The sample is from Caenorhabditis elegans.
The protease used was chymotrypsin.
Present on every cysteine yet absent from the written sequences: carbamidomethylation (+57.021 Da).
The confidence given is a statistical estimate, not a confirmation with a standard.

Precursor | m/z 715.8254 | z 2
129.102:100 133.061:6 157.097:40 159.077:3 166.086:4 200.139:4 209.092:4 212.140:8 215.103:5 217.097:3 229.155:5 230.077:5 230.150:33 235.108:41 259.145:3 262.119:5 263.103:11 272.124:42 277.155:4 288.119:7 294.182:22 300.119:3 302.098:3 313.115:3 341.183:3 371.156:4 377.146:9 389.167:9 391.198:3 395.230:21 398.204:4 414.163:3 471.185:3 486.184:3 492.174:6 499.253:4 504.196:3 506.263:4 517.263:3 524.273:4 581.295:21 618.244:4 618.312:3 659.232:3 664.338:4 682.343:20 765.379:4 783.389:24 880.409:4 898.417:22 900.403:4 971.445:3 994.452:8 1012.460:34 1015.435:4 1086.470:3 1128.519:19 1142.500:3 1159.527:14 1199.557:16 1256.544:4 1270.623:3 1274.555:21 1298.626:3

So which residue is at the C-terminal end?
It is phenylalanine (F).

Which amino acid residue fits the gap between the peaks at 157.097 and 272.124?
A gap of 115.027 fits aspartate (D), residue mass 115.027.

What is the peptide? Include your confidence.
- GVDFNDTTGETKF (confident, 99%)

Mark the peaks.
a2 129.102
b2 157.097
int. TG 159.077
y1 166.086
int. TK-H2O 212.140
int. VD 215.103
int. ND 230.077
int. TK 230.150
int. DF-CO 235.108
int. FN 262.119
int. DF 263.103
b3 272.124
y2-NH3 277.155
int. TGE 288.119
y2 294.182
int. DFN 377.146
int. TTGE 389.167
y3 395.230
int. DFND 492.174
y4-H2O 506.263
y4 524.273
y5 581.295
y6-H2O 664.338
y6 682.343
y7-H2O 765.379
y7 783.389
y8-H2O 880.409
y8 898.417
y9-H2O 994.452
y9 1012.460
y10-NH3 1142.500
y10 1159.527
y11-H2O 1256.544
y11 1274.555